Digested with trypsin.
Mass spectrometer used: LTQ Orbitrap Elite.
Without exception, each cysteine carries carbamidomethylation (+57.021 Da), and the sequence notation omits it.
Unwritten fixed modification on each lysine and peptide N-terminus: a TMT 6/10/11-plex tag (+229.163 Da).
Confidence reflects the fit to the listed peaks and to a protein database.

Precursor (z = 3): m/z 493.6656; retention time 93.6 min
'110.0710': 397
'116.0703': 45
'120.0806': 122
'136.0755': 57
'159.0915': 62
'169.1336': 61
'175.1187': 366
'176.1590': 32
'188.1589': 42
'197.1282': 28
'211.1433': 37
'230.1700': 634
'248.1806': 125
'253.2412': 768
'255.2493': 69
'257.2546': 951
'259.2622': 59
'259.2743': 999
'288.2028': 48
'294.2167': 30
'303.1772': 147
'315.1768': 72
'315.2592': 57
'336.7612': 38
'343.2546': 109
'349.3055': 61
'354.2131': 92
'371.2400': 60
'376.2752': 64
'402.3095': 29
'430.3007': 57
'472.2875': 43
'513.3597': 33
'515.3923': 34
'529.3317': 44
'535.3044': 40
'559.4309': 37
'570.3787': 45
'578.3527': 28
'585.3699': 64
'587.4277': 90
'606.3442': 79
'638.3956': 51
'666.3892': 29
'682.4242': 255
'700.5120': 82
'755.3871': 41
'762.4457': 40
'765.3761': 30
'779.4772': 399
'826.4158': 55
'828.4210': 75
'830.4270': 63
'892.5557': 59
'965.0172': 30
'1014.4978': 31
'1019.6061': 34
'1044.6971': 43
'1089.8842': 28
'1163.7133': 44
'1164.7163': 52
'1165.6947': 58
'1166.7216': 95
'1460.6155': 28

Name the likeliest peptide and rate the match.
1) KLPPITPVR - 99%

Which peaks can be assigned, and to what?
y1 = 175.1187 | intact tag = 230.1700 | b1^2+ = 294.2167 | y3-NH3 = 354.2131 | y3 = 371.2400 | y4 = 472.2875 | a1 = 559.4309 | y5 = 585.3699 | b1 = 587.4277 | y6 = 682.4242 | b2 = 700.5120 | y7-NH3 = 762.4457 | y7 = 779.4772 | y8 = 892.5557

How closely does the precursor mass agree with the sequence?
The expected m/z is 493.6656, making the error 0.0 ppm.